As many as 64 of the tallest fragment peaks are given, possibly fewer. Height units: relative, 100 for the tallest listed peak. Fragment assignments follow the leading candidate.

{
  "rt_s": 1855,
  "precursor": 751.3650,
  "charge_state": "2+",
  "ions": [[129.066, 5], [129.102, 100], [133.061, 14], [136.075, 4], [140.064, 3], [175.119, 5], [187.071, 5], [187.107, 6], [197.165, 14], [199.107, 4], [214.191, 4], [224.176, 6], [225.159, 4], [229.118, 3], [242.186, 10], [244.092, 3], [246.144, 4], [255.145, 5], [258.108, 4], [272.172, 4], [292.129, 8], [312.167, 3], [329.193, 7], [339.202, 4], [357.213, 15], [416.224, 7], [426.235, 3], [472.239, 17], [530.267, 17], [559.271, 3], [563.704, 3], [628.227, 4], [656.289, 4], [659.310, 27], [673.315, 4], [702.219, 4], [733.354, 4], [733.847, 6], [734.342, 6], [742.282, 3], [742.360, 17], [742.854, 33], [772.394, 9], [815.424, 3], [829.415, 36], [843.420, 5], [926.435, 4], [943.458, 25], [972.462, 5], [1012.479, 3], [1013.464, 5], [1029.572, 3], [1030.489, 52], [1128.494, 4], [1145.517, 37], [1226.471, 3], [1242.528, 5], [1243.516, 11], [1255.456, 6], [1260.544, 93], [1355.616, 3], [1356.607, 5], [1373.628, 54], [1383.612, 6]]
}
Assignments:
175.119,y1
272.172,y2
329.193,y3
416.224,y4
530.267,y5
659.310,y6
772.394,y7
829.415,y8
943.458,y9
1030.489,y10
1145.517,y11
1260.544,y12
1373.628,y13
242.186,b2
357.213,b3
472.239,b4
559.271,b5
673.315,b6
843.420,b8
972.462,b9
255.145,y2-NH3
312.167,y3-NH3
926.435,y9-NH3
1012.479,y10-H2O
1013.464,y10-NH3
1128.494,y11-NH3
1242.528,y12-H2O
1243.516,y12-NH3
1355.616,y13-H2O
1356.607,y13-NH3
224.176,b2-H2O
225.159,b2-NH3
339.202,b3-H2O
656.289,b6-NH3
214.191,a2
815.424,a8
742.360,precursor-H2O++
742.854,precursor-NH3++
229.118,internal-LD
244.092,internal-EN
Best hit: KLDDSNGIENSGPR
Certainty: 99%
Monoisotopic mass: 1500.7168 Da
Backbone bonds with an ion: 13 of 13
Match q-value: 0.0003
From protein: Embigin (EMB, A0AAA9SGX1)
Protein positions: 395-408
Protein's organism: Bos taurus
Observed mass: 1500.715 Da
Stretches of unproven order: none

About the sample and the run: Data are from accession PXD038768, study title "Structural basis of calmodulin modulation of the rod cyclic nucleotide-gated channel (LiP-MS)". This one is from Bos taurus. Conditions of this sample: material: rod outer segment membranes. The digesting enzyme was trypsin. The instrument was Orbitrap Exploris 480, and the fragmentation method was HCD.